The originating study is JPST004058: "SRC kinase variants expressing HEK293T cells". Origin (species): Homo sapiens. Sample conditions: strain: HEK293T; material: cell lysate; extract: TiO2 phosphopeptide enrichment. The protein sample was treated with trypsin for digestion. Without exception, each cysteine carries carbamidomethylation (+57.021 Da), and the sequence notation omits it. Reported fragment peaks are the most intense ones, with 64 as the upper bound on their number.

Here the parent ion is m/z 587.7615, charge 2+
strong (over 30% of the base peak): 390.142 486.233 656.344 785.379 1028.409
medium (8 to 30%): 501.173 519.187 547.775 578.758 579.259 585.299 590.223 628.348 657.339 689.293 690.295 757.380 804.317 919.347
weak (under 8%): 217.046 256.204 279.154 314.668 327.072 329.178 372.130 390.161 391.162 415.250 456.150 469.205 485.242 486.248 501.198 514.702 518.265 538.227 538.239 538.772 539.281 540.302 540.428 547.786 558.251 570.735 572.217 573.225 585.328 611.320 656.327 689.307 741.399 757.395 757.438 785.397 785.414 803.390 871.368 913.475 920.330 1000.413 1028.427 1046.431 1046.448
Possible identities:
#1 VRDDVAEY[Phospho]K - secure, 99%
Calculated monoisotopic mass: 1173.5067 Da
Precursor error: +1.5 ppm
Bond coverage: 8 of 8
Source protein: Bystin (BYSL, Q13895)
Species: Homo sapiens
Neutral mass: 1173.508 Da
Fragment matches: 785.379 b7; 390.142 y2; 486.233 b4; 656.344 b6; 1028.409 b8; 585.299 b5; 590.223 y4; 804.317 y6; 757.380 a7; 689.293 y5; 579.259 precursor-H2O++ iso1; 519.187 y3; 501.173 y3-H2O; 919.347 y7; 578.758 precursor-H2O++; 538.227 y8++; 1000.413 a8; 469.205 b4-NH3; 538.772 precursor-H3PO4++; 572.217 y4-H2O; 372.130 y2-H2O